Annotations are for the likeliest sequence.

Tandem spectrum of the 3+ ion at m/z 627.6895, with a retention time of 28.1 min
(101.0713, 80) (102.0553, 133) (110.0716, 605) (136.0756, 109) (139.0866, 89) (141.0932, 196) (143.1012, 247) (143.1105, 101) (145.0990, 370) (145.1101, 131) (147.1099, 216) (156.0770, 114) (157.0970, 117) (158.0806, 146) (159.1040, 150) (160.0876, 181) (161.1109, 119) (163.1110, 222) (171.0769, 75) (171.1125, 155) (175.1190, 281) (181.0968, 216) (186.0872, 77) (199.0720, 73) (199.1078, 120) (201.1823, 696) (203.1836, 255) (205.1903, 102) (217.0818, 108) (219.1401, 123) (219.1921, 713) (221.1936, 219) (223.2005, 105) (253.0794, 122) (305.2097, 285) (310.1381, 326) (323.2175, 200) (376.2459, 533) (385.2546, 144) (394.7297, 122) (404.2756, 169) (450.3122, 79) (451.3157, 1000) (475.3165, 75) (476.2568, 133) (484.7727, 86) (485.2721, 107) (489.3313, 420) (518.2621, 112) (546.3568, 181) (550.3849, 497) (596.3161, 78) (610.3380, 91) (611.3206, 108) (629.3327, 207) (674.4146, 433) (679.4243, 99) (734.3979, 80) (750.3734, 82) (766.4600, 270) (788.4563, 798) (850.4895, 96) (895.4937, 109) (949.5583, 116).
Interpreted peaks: y1 +K(+304.21) = 451.32, y2 +V = 550.38, y3 +E = 679.42, y4 +S = 766.46, y5 +E = 895.49, b1 +(+304.21)-A = 376.25, b2 +L = 489.33, b3 +G = 546.36, b4 +Q = 674.41, b5 +N = 788.46, imm Q = 101.07, imm E = 102.06, cleaved tag = 305.21
ID: (+304.21)-ALGQNPTESEVK(+304.21) (confidence 0.99)
PTMs: an iTRAQ 8-plex tag on the N-terminus and an iTRAQ 8-plex tag on K12
Chemical formula: C67[13C]14H137N21[15N]2O27
Calculated monoisotopic mass: 1880.0465 Da
Mass error: +0.1 ppm
Matched intensity: 35%
Bond coverage: 10 of 11
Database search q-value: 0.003
Protein match: Myosin essential light chain (C7M84_001377, A0A3R7N886)
Taxon: Penaeus vannamei
Residues whose order the peaks leave open: P6-T7

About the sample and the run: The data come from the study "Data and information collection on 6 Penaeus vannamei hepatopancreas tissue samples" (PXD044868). Taxonomy: Penaeus vannamei. The protease used was trypsin. Acquisition was done on Q Exactive HF.